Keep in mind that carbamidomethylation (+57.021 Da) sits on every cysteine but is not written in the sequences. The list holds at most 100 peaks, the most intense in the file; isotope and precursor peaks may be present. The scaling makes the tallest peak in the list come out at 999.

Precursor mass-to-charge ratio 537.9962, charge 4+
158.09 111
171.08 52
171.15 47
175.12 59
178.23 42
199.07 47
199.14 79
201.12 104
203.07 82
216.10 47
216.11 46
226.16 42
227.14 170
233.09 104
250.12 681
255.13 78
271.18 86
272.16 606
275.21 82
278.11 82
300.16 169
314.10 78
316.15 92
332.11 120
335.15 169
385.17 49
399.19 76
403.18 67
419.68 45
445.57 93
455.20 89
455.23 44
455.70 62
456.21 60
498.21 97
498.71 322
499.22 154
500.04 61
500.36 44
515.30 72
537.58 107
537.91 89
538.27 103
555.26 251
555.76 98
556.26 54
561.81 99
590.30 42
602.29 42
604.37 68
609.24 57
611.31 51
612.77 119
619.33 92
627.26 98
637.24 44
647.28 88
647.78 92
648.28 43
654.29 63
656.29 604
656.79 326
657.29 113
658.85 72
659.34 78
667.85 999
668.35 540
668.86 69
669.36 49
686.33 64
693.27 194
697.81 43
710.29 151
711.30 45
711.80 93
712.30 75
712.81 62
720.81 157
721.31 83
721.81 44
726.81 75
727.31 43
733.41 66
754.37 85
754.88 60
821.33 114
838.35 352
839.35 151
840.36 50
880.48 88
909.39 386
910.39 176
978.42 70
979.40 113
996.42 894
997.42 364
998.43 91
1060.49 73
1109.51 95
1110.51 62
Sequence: unknown

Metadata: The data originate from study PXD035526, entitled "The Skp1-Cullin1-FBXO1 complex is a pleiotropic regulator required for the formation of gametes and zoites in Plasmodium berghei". The biological source of the sample is Plasmodium berghei anka. Expect fragment mass errors of up to 0.5 m/z.